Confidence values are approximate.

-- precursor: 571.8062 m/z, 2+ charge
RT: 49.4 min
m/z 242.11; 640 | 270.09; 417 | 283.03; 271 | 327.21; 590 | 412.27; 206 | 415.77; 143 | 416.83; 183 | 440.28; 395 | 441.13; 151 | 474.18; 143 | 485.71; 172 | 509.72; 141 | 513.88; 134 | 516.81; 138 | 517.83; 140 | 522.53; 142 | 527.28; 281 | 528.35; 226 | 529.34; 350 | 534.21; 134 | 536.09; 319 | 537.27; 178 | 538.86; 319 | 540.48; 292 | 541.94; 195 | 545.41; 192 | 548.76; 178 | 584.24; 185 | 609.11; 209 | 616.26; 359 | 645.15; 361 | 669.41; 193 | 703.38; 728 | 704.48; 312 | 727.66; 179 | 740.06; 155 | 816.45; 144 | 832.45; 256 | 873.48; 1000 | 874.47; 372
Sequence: (+57.02)-VLGISPDEQK (confidence 35%)
Precursor neutral mass: 1141.598 Da
Peak identities: 616.26 is y5, 703.38 is y6 +S, 816.45 is y7 +I, 873.48 is y8 +G, 270.09 is b2 +(+57.02)-VL, 327.21 is b3 +G, 440.28 is b4 +I, 527.28 is b5 +S, 242.11 is a2, 412.27 is a4, 441.13 is b4 iso1, 704.48 is y6 iso1, 874.47 is y8 iso1

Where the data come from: Organism of origin: Homo sapiens. Recorded for this sample: strain: 38HK (HPV38 E6/E7-transformed keratinocytes); material: nuclear protein extract; extract: tandem affinity purification (IgG then calmodulin). The enzyme used for digestion was trypsin. Recorded with CID fragmentation (instrument: LTQ Orbitrap Elite). Fragment tolerance: 0.5 m/z.